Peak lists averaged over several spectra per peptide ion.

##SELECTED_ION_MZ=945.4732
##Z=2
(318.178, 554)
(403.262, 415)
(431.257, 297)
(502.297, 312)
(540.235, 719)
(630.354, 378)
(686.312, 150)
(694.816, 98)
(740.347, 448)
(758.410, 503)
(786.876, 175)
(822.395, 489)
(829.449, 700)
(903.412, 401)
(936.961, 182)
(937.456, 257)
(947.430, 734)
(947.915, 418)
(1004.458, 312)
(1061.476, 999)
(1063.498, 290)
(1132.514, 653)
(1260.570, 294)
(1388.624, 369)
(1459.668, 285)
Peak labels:
318.178  b3
403.262  a4
431.257  b4
502.297  b5
540.235  y4
630.354  b6
686.312  y12-NH3²⁺
694.816  y12²⁺
740.347  y6
758.410  b7
786.876  y14²⁺
822.395  y15²⁺
829.449  b8
903.412  y7
1004.458  y8
1061.476  y9
1132.514  y10
1260.570  y11
1388.624  y12
1459.668  y13
Peptide call: FVAIAQQAGTYTVSDYR [near certain]
Formula: C85H128N22O27; Calculated mass: 1888.9319 Da; Order not fixed by the main ion series: F1-V2, T12-V13, S14-R17

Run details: Sampled organism(s): Zea mays. Peptides were fragmented with CID.